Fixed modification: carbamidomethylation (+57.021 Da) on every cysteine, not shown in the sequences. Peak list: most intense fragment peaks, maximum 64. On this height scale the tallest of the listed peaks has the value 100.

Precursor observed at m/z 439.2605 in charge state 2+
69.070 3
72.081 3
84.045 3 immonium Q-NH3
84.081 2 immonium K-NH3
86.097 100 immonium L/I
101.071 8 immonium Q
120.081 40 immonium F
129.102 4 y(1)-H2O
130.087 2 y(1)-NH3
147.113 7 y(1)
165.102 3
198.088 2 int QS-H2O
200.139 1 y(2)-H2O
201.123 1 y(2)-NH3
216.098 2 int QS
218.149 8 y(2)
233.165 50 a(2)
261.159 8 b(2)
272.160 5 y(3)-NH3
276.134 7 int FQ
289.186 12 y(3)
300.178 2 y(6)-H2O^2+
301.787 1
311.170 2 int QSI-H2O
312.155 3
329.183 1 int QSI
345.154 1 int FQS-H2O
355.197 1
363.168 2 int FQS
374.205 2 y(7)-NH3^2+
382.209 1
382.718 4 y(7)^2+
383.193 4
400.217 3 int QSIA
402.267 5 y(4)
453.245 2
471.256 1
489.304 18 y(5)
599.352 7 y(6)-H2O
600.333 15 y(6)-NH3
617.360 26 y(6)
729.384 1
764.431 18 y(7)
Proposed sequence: IFQSIAAK
Confidence in the match: 0.99
Runners-up: none
PTMs: none; Cleavages seen: 7 of 7; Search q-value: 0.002; Precursor neutral mass: 876.506 Da; Order not fixed by the main ion series: none

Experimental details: The biological source of the sample is Sordaria macrospora. Experimental condition: strain: R19027 (wild type); genotype: wild type; genome: PRJNA391581; material: mycelium; time: 7 days; medium: BMM liquid medium; method: trypsin digestion, pH 8. Digest: trypsin.